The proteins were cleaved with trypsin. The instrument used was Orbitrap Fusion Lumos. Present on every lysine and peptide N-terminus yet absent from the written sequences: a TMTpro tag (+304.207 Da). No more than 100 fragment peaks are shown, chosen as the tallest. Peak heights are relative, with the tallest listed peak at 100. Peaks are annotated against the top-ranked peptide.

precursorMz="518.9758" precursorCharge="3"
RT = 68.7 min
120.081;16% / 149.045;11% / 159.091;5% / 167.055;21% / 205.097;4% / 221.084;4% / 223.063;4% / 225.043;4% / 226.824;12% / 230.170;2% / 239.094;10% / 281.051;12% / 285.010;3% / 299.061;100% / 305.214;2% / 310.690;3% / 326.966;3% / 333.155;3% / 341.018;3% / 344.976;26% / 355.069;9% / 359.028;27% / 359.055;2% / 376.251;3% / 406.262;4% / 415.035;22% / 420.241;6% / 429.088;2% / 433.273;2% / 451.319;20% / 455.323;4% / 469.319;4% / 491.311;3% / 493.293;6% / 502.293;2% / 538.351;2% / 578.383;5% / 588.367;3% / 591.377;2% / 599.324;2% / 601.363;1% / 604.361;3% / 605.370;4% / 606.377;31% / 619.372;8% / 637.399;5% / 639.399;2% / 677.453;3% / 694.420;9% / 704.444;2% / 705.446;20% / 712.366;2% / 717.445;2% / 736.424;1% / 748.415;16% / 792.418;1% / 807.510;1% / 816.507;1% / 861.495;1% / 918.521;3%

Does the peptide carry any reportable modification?
No.

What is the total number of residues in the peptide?
Number of residues: 9.

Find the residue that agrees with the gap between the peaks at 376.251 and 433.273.
The gap is 57.022, which matches glycine (G), residue mass 57.021.

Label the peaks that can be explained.
451.319	y1
637.399	y2
694.420	y3
807.510	y4
376.251	b1
433.273	b2
619.372	b4
748.415	b5
861.495	b6
918.521	b7
310.690	y2-NH3++
502.293	b3-H2O
601.363	b4-H2O
591.377	a4
159.091	immonium W
305.214	intact tag

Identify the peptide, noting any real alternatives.
AGSVELGWK [very strong, 99%]

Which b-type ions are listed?
b1, b2, b4, b5, b6 and b7.